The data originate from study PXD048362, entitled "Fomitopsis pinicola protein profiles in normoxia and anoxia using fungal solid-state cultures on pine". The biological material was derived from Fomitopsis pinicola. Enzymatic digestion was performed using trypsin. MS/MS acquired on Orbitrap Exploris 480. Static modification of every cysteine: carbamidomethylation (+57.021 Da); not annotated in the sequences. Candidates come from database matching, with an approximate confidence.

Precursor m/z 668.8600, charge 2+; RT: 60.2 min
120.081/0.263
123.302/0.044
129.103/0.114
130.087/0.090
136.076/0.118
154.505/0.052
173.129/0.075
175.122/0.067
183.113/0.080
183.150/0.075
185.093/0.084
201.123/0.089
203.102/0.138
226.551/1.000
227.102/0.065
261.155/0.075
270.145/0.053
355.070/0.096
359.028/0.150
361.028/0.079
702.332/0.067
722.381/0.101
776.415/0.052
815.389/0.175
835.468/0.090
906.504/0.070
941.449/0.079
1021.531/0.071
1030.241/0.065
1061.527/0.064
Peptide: TTLDALGYQLNK [very strong, 99%]
Mods: none
Precursor mass error: +1.5 ppm
Matched intensity: 26%
Backbone bonds with an ion: 6 of 11
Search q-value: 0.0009
Measured neutral mass: 1335.705 Da
Ion assignments: 129.103 [y1-18] | 130.087 [y1-17] | 136.076 [imm Y] | 185.093 [b2-18] | 203.102 [b2] | 261.155 [y2] | 722.381 [y6] | 835.468 [y7] | 906.504 [y8] | 1021.531 [y9]